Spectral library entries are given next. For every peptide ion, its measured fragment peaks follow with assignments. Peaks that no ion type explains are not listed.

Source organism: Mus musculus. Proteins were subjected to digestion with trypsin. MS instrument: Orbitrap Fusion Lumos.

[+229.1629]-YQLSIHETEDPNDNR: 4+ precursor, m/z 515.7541
136.076,999 imm Y
158.093,109 y1-NH3
175.119,364 y1
185.092,66 internal DP-CO
212.103,101 internal PN
213.087,87 internal DP
230.171,222 cleaved tag
267.109,102 internal HE
272.136,231 y2-NH3
289.162,958 y2
299.633,101 y5-NH3²⁺
308.146,130 y5²⁺
404.190,215 y3
486.281,100 b6²⁺
501.206,216 y4-NH3
518.233,282 y4
550.801,80 b7²⁺
551.303,97 b7²⁺ 13C
598.259,233 y5-NH3
601.325,85 b8²⁺
615.286,177 y5
721.410,84 b4
834.494,80 b5
971.552,55 b6
Chance of being right: 0.99

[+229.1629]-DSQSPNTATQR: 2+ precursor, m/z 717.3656
158.093,111 y1-NH3
175.119,963 y1
212.103,257 internal PN
230.114,202 internal TQ
230.170,631 cleaved tag
286.151,125 y2-NH3
295.140,184 internal QSP-H2O
303.178,102 y2
313.151,167 internal QSP
345.198,606 b1
384.189,90 internal PNTA
387.199,142 y3-NH3
404.234,105 a2
432.229,388 b2
475.263,184 y4
532.293,218 a3
560.288,523 b3
576.309,155 y5
619.325,290 a4
629.308,198 b4-H2O
647.320,999 b4
673.323,79 y6-NH3
690.352,66 y6
708.357,141 precursor-H2O²⁺
770.380,129 y7-NH3
787.407,353 y7
830.418,110 a6
857.414,68 y8-NH3
858.416,307 b6
874.437,280 y8
931.468,112 a7
941.451,111 b7-H2O
959.464,149 b7
985.476,71 y9-NH3
1002.498,135 y9
1030.500,208 b8
1089.527,853 y10
Chance of being right: 0.99

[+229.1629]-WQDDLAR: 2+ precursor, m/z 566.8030
158.093,115 y1-NH3
159.092,86 imm W
175.119,416 y1
229.130,53 y2-NH3
230.171,999 cleaved tag
246.157,45 y2
359.241,231 y3
388.256,38 a1
416.251,49 b1
474.269,159 y4
544.309,41 b2
659.337,82 b3
717.354,36 y6
774.365,365 b4
887.450,62 b5
Chance of being right: 0.99

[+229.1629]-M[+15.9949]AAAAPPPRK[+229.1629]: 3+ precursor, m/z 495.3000
230.171,999 cleaved tag
306.705,78 y3-NH3²⁺
355.232,122 y4-NH3²⁺
376.277,312 y1
384.245,58 b2-CH4SO
403.759,172 y5-NH3²⁺
412.272,299 y5²⁺
447.791,65 y6²⁺
455.283,95 b3-CH4SO
473.967,856 precursor-CH4SO³⁺
518.829,150 y8²⁺
526.320,358 b4-CH4SO
554.346,234 y9²⁺
590.317,73 b4
597.357,457 b5-CH4SO
612.405,227 y3-NH3
629.430,68 y3
661.356,84 b5
709.457,261 y4-NH3
726.483,69 y4
806.511,124 y5-NH3
823.536,224 y5
894.574,63 y6
Chance of being right: 0.99

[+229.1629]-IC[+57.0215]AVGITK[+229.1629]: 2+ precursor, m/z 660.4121
230.171,999 cleaved tag
315.260,100 a1
343.255,102 b1
376.277,325 y1
477.325,110 y2
503.287,84 b2
546.328,48 a3
574.324,93 b3
647.431,117 y4
673.392,66 b4
730.414,108 b5
746.499,95 y5
817.536,61 y6
843.497,49 b6
944.547,35 b7
977.566,60 y7
Chance of being right: 0.99